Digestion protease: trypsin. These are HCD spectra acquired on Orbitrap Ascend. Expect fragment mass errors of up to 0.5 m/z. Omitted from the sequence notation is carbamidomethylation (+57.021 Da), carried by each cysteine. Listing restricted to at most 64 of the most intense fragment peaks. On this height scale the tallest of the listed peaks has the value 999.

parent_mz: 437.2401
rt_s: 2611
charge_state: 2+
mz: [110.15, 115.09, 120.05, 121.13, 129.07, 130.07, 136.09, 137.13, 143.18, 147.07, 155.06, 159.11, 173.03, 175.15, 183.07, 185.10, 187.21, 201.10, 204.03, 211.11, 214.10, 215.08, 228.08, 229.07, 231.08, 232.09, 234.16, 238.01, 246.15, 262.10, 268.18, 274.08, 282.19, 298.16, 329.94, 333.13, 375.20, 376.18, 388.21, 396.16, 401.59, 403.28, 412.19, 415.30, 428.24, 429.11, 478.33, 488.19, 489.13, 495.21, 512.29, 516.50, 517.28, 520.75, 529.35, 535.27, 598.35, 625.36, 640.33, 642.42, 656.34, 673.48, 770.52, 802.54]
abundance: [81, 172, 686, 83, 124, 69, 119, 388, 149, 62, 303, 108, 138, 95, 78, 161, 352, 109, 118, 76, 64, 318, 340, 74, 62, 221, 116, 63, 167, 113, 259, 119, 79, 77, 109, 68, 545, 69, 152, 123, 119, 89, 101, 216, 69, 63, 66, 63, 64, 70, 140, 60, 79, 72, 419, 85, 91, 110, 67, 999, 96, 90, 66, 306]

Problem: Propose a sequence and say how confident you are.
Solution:
- ACLNFLK(+8.01)	0.99

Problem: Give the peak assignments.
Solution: y1 = 155.06, y2 = 268.18, y3 = 415.30, y4 = 529.35, y5 = 642.42, y6 = 802.54, b2 = 232.09, y1-H2O = 137.13, y4-NH3 = 512.29, y5-NH3 = 625.36, b2-H2O = 214.10, a2 = 204.03, p-H2O^2 = 428.24, immonium F = 120.05